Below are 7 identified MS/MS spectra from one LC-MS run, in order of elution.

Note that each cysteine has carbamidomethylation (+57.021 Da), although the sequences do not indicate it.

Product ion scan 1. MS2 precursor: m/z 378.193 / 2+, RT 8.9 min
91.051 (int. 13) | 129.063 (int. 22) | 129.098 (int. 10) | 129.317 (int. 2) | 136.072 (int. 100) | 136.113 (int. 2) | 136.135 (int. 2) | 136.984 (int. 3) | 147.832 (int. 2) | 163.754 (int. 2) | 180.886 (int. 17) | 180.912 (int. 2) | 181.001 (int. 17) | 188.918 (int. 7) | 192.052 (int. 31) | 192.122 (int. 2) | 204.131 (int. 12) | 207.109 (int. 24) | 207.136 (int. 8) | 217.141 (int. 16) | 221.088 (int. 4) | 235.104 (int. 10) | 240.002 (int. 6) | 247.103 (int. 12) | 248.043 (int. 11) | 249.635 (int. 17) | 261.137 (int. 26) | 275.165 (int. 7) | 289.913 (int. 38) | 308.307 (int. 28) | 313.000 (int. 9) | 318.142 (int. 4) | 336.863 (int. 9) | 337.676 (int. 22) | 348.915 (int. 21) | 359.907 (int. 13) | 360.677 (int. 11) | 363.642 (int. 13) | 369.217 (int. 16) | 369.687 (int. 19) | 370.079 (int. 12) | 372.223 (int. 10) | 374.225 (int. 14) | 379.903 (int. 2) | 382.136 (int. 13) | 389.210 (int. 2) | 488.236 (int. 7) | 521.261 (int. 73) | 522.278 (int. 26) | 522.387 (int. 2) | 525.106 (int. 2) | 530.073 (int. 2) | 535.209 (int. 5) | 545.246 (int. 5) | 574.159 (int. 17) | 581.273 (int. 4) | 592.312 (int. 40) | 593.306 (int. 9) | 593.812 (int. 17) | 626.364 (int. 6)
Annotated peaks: y2+ +GK = 204.131 | y3+ +A = 275.165 | y5+ +M[Oxidation]V = 521.261 | y5++ = 261.137 | b2+ +YA = 235.104 | b3+ +M[Oxidation] = 382.136 | y1-H2O+ = 129.098 | b3-CH4SO+ = 318.142 | a2+ = 207.109 | immonium Y = 136.072
Top hit: YAM[Oxidation]VAGK - good
PTMs: oxidation on M3
Monoisotopic mass: 754.3684 Da
Source protein: Nitrous-oxide reductase (nosZ, I3R9L6)

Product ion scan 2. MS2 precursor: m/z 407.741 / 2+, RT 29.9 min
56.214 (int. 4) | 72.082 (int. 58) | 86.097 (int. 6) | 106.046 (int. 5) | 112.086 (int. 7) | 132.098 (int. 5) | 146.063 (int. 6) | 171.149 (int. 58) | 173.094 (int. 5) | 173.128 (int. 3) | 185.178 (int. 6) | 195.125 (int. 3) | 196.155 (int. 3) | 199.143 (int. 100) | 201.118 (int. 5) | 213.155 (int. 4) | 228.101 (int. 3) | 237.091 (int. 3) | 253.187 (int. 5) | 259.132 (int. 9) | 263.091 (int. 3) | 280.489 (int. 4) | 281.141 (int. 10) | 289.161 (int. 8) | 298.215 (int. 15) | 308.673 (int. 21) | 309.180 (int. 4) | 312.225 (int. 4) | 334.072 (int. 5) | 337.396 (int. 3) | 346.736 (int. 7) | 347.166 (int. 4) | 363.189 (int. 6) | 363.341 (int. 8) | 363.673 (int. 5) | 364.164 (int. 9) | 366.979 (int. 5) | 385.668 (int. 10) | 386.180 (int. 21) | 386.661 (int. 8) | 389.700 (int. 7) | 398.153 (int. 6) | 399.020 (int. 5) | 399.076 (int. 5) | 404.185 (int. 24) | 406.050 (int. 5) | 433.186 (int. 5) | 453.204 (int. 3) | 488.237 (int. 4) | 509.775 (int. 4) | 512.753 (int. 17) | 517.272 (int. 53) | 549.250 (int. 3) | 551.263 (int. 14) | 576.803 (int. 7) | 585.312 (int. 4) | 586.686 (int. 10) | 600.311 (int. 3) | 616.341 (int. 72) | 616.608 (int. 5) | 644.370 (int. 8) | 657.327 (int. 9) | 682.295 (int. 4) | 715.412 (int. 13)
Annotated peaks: y3+ +GGR = 289.161 | y4+ +D = 404.185 | y5+ +L = 517.272 | y6+ +V = 616.341 | y6++ = 308.673 | y7+ +V = 715.412 | b2+ +VV = 199.143 | b3+ +V = 298.215 | y4-H2O+ = 386.180 | a2+ = 171.149 | internal VVL = 312.225 | immonium V = 72.082 | immonium L/I = 86.097 | immonium R-NH3 = 112.086
Top hit: VVVLDGGR - firm
PTMs: none
Monoisotopic mass: 813.4709 Da
Source protein: ABC transporter ATP-binding protein (abc12A, I3R2X6)

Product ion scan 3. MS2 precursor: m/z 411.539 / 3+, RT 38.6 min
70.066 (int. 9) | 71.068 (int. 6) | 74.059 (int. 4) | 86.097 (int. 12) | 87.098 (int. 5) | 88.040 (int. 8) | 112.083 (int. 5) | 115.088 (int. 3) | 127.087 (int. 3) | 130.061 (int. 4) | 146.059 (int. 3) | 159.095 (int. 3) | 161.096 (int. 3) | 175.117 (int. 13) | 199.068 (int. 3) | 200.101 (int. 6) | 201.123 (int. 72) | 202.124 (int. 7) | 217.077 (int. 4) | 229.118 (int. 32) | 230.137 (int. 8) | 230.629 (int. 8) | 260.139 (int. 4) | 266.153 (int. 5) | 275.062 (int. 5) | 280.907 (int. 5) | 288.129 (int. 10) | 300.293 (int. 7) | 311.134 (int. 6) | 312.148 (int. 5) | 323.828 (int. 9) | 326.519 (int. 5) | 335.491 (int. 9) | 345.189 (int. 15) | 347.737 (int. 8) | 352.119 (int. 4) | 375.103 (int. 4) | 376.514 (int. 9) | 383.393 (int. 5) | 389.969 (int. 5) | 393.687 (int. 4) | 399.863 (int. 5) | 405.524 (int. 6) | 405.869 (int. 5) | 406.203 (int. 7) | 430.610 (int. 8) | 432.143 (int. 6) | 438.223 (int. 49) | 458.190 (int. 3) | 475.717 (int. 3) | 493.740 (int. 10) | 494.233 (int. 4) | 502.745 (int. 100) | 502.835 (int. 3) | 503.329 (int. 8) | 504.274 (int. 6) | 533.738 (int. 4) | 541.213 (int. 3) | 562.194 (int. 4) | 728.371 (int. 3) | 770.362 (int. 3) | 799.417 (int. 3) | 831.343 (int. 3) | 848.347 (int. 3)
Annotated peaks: y1+ +R = 175.117 | y4++ +AGR = 230.137 | y6++ +TE = 345.189 | y7++ +W = 438.223 | y8++ +E = 502.745 | b2+ +DL = 229.118 | y8-H2O++ = 493.740 | y8-NH3++ = 494.233 | a1+ = 88.040 | a2+ = 201.123 | precursor-H2O+++ = 405.524 | precursor-NH3+++ = 405.869 | immonium T = 74.059 | immonium L/I = 86.097 | a2+ isotope = 202.124 | precursor-NH3+++ isotope = 406.203
Top hit: DLEWTEAGRR - good
PTMs: none
Monoisotopic mass: 1231.5945 Da
Source protein: Large ribosomal subunit protein eL24 (rpl24A, I3R867)

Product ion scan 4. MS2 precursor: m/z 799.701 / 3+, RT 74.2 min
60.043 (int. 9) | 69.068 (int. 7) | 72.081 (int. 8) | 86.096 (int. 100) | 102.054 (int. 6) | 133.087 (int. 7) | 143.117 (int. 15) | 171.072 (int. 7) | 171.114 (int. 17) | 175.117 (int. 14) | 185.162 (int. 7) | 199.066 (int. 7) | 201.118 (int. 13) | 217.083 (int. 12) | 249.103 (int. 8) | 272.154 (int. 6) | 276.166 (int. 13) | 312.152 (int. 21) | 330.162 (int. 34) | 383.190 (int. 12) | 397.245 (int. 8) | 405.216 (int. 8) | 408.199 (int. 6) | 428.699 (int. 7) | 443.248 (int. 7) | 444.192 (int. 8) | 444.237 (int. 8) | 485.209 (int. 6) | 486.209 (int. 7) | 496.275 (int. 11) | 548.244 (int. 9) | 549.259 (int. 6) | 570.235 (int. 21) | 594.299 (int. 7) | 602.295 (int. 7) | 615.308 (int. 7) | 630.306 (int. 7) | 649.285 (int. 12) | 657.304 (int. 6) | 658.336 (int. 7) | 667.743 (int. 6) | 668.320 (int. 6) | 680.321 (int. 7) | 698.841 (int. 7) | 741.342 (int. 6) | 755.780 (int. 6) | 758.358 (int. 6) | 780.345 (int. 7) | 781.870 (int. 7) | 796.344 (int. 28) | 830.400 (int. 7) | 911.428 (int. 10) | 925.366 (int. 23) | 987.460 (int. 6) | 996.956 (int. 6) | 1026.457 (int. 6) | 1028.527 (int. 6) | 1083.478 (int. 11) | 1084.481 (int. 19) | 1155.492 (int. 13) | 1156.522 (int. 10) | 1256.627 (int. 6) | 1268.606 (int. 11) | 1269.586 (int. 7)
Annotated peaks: y1+ +R = 175.117 | y2+ +T = 276.166 | y3+ +E = 405.216 | y5+ +DE = 649.285 | y6+ +F = 796.344 | y13++ = 741.342 | b2+ +GL = 171.114 | b7+ = 630.306 | b8+ +Q = 758.358 | b11+ +ASA = 987.460 | y11-H2O++ = 668.320 | y19-NH3++ = 1026.457 | a2+ = 143.117 | internal SLE-H2O = 312.152 | internal SLE = 330.162 | immonium S = 60.043 | immonium V = 72.081 | immonium L/I = 86.096 | immonium E = 102.054
Top hit: GLTGSDVQASAGLDSLEFDEETR - good
PTMs: none
Monoisotopic mass: 2396.0979 Da
Source protein: Phosphoesterase (hflC, I3R0L7)

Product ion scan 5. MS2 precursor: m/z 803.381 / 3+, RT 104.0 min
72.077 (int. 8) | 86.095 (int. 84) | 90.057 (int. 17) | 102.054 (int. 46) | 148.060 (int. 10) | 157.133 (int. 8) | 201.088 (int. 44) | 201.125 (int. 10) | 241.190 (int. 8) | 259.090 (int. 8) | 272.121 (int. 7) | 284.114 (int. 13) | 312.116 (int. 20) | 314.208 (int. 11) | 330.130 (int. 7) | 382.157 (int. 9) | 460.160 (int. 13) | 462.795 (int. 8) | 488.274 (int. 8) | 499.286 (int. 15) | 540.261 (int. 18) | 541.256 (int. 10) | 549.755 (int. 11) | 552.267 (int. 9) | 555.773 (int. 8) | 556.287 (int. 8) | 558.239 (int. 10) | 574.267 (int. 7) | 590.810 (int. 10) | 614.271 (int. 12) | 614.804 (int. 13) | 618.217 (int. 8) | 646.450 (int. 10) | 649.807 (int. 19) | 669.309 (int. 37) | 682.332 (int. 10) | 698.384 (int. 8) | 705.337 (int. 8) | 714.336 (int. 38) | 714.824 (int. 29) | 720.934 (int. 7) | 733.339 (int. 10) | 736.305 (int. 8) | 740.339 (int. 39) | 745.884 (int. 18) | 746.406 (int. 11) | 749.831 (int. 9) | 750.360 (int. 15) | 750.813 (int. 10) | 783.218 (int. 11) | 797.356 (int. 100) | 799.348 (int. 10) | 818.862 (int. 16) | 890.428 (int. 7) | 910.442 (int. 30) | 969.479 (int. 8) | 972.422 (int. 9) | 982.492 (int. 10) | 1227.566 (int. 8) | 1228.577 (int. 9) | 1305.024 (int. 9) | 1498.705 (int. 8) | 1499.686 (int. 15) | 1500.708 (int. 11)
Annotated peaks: y4+ = 540.261 | y5+ +E = 669.309 | y6+ +A = 740.339 | y7+ +G = 797.356 | y8+ +L = 910.442 | y10++ +EA = 555.773 | b2+ +SL = 201.125 | b3+ +L = 314.208 | b5+ +GQ = 499.286 | b7+ +AQ = 698.384 | b12+ = 1227.566 | b15+ +AEA = 1498.705 | y15-NH3++ = 818.862 | internal EEA = 330.130 | immonium L/I = 86.095 | immonium E = 102.054 | b12+ isotope = 1228.577
Top hit: SLLGQAQGDVEEAEALGAEFM[Oxidation]AR - firm
PTMs: oxidation on M21
Monoisotopic mass: 2407.1326 Da
Source protein: Small ribosomal subunit protein uS4 (rpsD, I3R8A8)

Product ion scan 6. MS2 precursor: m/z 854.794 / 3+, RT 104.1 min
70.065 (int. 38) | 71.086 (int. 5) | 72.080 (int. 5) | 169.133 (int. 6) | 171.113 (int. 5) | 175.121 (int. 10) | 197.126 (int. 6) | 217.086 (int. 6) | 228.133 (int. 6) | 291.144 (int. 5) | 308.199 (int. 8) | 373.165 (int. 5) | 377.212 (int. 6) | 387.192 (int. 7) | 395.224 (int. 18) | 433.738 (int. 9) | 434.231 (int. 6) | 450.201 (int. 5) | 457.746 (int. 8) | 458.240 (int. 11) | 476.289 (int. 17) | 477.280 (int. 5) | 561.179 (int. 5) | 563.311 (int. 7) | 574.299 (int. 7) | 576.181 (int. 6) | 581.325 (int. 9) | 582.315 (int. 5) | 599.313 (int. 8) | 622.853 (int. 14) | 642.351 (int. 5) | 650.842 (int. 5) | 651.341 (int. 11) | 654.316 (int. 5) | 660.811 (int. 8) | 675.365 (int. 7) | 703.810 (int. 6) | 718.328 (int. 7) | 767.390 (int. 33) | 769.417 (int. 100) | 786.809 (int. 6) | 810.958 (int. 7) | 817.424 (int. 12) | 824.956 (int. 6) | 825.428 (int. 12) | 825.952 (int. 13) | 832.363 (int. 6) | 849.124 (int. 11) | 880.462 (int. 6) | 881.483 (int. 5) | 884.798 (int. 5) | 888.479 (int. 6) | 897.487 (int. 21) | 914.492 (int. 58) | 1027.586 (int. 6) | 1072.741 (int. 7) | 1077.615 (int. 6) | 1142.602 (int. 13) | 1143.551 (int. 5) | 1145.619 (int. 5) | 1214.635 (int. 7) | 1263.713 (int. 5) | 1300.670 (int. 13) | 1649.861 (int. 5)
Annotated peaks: y1+ +R = 175.121 | y8+ = 914.492 | y8++ = 457.746 | y9+ +L = 1027.586 | y10+ +D = 1142.602 | y12+ +SA = 1300.670 | y12++ = 650.842 | y17++ = 897.487 | b5+ = 599.313 | b7+ +AV = 769.417 | b8++ +P = 433.738 | b11++ +PLS = 582.315 | b13++ +VS = 675.365 | b16++ +ADL = 824.956 | y17-H2O++ = 888.479 | b11-H2O+ = 1145.619 | b12-H2O++ = 622.853 | precursor-NH3+++ = 849.124 | internal VP-CO = 169.133 | internal VA = 171.113 | internal VP = 197.126 | internal PPLSVS = 581.325 | immonium P = 70.065 | immonium V = 72.080
Top hit: RLDDVAVPPLSVSADLPVSDLIDR - good
PTMs: none
Monoisotopic mass: 2561.3701 Da
Source protein: CBS domain-containing protein (HFX_0995, I3R3A3)

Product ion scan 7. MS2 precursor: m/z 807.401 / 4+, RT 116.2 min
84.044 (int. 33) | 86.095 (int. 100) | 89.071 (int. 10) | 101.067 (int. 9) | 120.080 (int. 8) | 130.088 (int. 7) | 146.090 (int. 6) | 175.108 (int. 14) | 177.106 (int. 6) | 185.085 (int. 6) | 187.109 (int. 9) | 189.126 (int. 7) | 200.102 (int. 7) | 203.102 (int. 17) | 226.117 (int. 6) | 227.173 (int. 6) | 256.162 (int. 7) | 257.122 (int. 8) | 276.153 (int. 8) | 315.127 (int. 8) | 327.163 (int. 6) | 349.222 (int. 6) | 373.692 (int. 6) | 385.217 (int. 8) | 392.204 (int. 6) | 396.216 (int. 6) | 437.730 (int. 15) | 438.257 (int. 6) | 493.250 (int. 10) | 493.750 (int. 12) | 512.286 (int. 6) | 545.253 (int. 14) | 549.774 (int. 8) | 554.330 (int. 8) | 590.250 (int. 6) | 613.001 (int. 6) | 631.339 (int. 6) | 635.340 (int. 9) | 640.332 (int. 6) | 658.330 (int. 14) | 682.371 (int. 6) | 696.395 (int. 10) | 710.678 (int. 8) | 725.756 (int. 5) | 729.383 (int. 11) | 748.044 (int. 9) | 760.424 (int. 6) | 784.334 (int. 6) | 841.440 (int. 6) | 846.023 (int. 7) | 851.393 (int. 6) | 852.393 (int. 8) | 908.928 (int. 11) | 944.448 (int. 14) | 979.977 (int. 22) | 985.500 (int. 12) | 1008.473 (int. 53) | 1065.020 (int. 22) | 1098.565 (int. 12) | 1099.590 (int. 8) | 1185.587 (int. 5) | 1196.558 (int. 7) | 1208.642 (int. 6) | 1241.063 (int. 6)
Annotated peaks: y2+ +EK = 276.153 | y15++ = 908.928 | y16++ +A = 944.448 | y17++ +A = 979.977 | y18++ +G = 1008.473 | y19++ +I = 1065.020 | y20+++ +L = 748.044 | y21++ +Q = 1185.587 | b2+ +TT = 203.102 | b6+ = 545.253 | b7+ +L = 658.330 | b8+ +A = 729.383 | b10+ +QQ = 985.500 | b11+ +L = 1098.565 | y1-NH3+ = 130.088 | b4-H2O+ = 327.163 | b7-H2O+ = 640.332 | a2+ = 175.108 | internal AQ = 200.102 | internal LI = 227.173 | internal QQ = 257.122 | internal GAAD = 315.127 | immonium E-H2O = 84.044 | immonium L/I = 86.095
Top hit: TTAAEALAQQLIGAADYDVQTYAISQKEEK - good
PTMs: none
Monoisotopic mass: 3225.6041 Da
Source protein: Small ribosomal subunit protein uS7 (rps7, I3R1G8)

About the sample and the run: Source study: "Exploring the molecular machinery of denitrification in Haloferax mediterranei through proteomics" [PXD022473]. Taxonomy: Haloferax mediterranei ATCC 33500. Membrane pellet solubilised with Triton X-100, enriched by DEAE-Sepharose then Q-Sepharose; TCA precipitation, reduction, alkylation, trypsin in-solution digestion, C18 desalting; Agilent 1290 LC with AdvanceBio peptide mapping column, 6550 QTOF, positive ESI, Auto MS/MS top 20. The sample: strain: R-4 (ATCC 33500); material: membrane fraction (detergent micelles); genotype: wild type; treatment: anaerobic with 50 mM nitrate (denitrifying); time: 6 days anaerobic incubation; medium: 20% salt water with 0.5% yeast extract; extract: Triton X-100 solubilised membrane proteins; method: reversed-phase peptide LC, positive ESI QTOF, Auto MS/MS. The proteins had been digested by trypsin. The method of fragmentation was CID.